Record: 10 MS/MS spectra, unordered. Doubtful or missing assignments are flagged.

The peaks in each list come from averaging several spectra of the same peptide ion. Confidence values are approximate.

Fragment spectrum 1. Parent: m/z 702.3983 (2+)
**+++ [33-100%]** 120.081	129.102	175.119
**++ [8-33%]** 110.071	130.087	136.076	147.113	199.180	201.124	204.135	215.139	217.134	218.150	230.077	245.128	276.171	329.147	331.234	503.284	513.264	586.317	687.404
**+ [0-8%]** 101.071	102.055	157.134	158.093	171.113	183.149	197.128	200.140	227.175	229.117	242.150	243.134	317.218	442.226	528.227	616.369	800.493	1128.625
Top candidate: FKN(deam)NVLALGDLAK
Estimated probability: 0.50
Not ruled out: FKNN(deam)VLALGDLAK (prob. 0.45)
The site of the modification is ambiguous.
Species: Escherichia coli
Labelled peaks for the first candidate: 147.113 y1; 218.150 y2; 331.234 y3; 503.284 y5; 616.369 y6; 687.404 y7; 800.493 y8; 1128.625 y11; 276.171 b2; 129.102 y1-H2O; 130.087 y1-NH3; 200.140 y2-H2O; 201.124 y2-NH3; 242.150 int(ALG); 329.147 int(N(deam)NV); 442.226 int(N(deam)NVL); 120.081 F immonium

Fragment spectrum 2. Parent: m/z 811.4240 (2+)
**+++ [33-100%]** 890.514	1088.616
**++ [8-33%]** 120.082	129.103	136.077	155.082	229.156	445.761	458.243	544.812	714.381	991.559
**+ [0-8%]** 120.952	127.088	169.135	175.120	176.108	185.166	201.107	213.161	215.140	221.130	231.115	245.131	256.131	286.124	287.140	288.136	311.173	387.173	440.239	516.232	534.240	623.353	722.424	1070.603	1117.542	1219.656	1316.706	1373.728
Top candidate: FTGPMPTPAVAYLTR
Estimated probability: 0.99
Species: Escherichia coli
Order taken from the database: F1-T2, P8-A9, A11-T14
Labelled peaks: 175.120 y1; 623.353 y5; 722.424 y6; 890.514 y8; 445.761 y8++; 991.559 y9; 1088.616 y10; 544.812 y10++; 1219.656 y11; 1316.706 y12; 1373.728 y13; 534.240 b5; 1070.603 y10-H2O; 231.115 b2-H2O; 288.136 b3-H2O; 516.232 b5-H2O; 221.130 a2; 127.088 int(GP-CO); 155.082 int(GP); 215.140 int(LT); 256.131 int(TGP); 286.124 int(GPM); 387.173 int(TGPM); 120.082 F immonium; 136.077 Y immonium

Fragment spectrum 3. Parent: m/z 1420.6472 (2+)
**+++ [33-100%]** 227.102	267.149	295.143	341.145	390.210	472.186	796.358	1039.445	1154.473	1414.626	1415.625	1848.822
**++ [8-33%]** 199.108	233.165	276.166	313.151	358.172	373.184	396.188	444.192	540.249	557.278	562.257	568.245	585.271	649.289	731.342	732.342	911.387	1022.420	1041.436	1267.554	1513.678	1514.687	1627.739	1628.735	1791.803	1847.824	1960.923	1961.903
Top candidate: FFLPENMLGYN(deam)VFIDQDFSGDNTR
Estimated probability: 0.80
Not ruled out: FFLPEN(deam)MLGYNVFIDQDFSGDNTR (prob. 0.20)
The site of the modification is ambiguous.
Labelled peaks for the first candidate: 276.166 y2; 390.210 y3; 562.257 y5; 649.289 y6; 796.358 y7; 911.387 y8; 1039.445 y9; 1154.473 y10; 1267.554 y11; 1414.626 y12; 1513.678 y13; 1628.735 y14; 1791.803 y15; 1848.822 y16; 1961.903 y17; 295.143 b2; 373.184 y3-NH3; 1022.420 y9-NH3; 731.342 b6-NH3; 267.149 a2; 199.108 int(PE-CO); 227.102 int(PE); 341.145 int(PEN); 472.186 int(PENM); 585.271 int(PENML); 1415.625 y12 13C; 1514.687 y13 13C

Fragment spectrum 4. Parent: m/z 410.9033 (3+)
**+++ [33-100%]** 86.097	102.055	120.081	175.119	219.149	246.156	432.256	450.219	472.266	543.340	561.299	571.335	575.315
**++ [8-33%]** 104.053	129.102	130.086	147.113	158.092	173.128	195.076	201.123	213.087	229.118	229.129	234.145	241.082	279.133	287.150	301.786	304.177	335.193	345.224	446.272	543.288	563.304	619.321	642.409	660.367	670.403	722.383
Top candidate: FRPAVVESVAR
Estimated probability: 0.99
Species: Escherichia coli
Order taken from the database: F1-R2, P3-A4
Labelled peaks: 175.119 y1; 246.156 y2; 345.224 y3; 432.256 y4; 561.299 y5; 660.367 y6; 304.177 b2; 472.266 b4; 571.335 b5; 670.403 b6; 158.092 y1-NH3; 229.129 y2-NH3; 543.288 y5-H2O; 287.150 b2-NH3; 543.340 a5; 642.409 a6; 201.123 int(VE-CO); 229.118 int(VE); 102.055 E immonium; 120.081 F immonium

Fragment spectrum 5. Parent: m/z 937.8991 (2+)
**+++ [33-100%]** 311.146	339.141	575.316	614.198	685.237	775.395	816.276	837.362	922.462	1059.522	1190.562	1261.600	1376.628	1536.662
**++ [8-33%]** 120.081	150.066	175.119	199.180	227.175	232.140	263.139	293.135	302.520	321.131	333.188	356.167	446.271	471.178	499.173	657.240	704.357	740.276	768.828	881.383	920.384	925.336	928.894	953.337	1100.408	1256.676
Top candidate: GGSHC(cam)DAMHFAEELTGR
Estimated probability: 0.99
Species: Escherichia coli
Order taken from the database: G1-S3
Labelled peaks: 175.119 y1; 232.140 y2; 333.188 y3; 446.271 y4; 575.316 y5; 704.357 y6; 775.395 y7; 922.462 y8; 1059.522 y9; 1190.562 y10; 1261.600 y11; 1376.628 y12; 1536.662 y13; 768.828 y13++; 837.362 y14++; 339.141 b4; 499.173 b5; 614.198 b6; 685.237 b7; 816.276 b8; 953.337 b9; 1100.408 b10; 321.131 b4-H2O; 311.146 a4; 471.178 a5; 657.240 a7; 925.336 a9; 928.894 precursor-H2O++; 356.167 int(HFA); 120.081 F immonium

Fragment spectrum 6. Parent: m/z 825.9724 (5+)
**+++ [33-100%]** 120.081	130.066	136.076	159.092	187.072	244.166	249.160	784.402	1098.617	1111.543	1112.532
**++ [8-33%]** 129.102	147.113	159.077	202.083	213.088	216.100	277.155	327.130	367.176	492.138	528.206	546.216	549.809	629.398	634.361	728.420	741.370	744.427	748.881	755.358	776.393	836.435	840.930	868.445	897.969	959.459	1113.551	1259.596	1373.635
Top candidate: GEASVC(cam)SEDWESGEEFTC(cam)TVAHSDLPFPEKN(deam)AVSKPK
Estimated probability: 0.90
Order taken from the database: G1-E2, A3-E11, S12-E14, E15-F16, C18-A21, H22-D24, L25-F27, P28-K30, A32-K35
Labelled peaks: 147.113 y1; 244.166 y2; 629.398 y6; 744.427 y7; 1098.617 y10; 549.809 y10++; 728.420 y13++; 897.969 y16++; 1113.551 y20++; 776.393 y21+++; 868.445 y23+++; 959.459 y26+++; 187.072 b2; 129.102 y1-H2O; 327.130 b4-H2O; 159.077 a2; 492.138 int(C(cam)SED); 120.081 F immonium; 159.092 W immonium

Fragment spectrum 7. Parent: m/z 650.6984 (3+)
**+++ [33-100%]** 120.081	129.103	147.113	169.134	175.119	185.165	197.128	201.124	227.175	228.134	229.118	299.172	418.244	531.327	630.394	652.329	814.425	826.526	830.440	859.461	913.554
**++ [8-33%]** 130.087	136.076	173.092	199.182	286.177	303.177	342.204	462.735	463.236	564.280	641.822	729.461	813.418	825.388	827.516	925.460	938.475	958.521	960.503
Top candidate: FNPSHLEIVSPVVIGSVR
Estimated probability: 0.99
Species: Escherichia coli
Order taken from the database: F1-E7, G15-V17
Labelled peaks: 175.119 y1; 418.244 y4; 531.327 y5; 630.394 y6; 729.461 y7; 826.526 y8; 913.554 y9; 825.388 b7; 938.475 b8; 652.329 b12-NH3++; 830.440 b16-NH3++; 169.134 int(PV-CO); 197.128 int(PV); 342.204 int(EIV); 564.280 int(PSHLE); 120.081 F immonium; 827.516 y8 13C

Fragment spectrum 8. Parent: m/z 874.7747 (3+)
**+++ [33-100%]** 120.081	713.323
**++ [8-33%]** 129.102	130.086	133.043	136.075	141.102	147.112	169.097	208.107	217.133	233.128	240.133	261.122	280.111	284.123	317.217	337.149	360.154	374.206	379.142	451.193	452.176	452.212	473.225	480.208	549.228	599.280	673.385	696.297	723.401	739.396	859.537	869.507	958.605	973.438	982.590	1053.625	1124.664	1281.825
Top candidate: FPDPAANPYLCFAALLMAGLDGIKN
Estimated probability: 0.60
Labelled peaks: 360.154 b3; 599.280 b6; 713.323 b7; 973.438 b9; 696.297 b7-NH3; 217.133 a2; 240.133 int(PAA); 284.123 int(DPA); 374.206 int(PYL); 452.212 int(PDPAA); 120.081 F immonium; 136.075 Y immonium

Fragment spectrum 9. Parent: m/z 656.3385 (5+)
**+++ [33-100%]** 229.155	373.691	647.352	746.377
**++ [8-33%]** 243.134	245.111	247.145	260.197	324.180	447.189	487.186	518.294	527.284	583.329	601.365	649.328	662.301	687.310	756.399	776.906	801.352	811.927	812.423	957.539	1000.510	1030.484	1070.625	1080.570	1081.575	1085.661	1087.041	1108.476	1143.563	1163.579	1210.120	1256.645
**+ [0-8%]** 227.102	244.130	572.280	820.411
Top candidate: FVLSNGHGSMLIYSLLHLTGYDLPMEELK
Estimated probability: 0.90
Species: Escherichia coli
Order taken from the database: F1-V2, L3-G8, S9-M10, Y13-D22, L28-K29
Labelled peaks: 260.197 y2; 518.294 y4; 649.328 y5; 746.377 y6; 373.691 y6++; 247.145 b2; 812.423 b8; 1030.484 b10; 1143.563 b11; 572.280 b11++; 1256.645 b12; 1210.120 b22++; 487.186 int(PMEE)

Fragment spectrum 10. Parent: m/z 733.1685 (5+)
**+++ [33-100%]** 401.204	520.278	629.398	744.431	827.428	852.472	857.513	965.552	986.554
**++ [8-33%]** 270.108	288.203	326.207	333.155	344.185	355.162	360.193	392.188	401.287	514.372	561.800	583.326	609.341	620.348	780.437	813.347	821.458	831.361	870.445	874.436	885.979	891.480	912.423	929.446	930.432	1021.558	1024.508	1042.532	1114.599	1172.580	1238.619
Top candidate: FANPQEGSVVFDDQIRGPIEFSNQELDDLIIR
Estimated probability: 0.90
Species: Escherichia coli
Order taken from the database: F1-N3, P4-S8, V10-Q24, I31-R32
Labelled peaks: 288.203 y2; 401.287 y3; 514.372 y4; 629.398 y5; 744.431 y6; 857.513 y7; 986.554 y8; 333.155 b3; 831.361 b8; 930.432 b9; 813.347 b8-H2O; 912.423 b9-H2O; 355.162 int(PQE)

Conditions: Organism: Escherichia coli. Precursors were fragmented using HCD.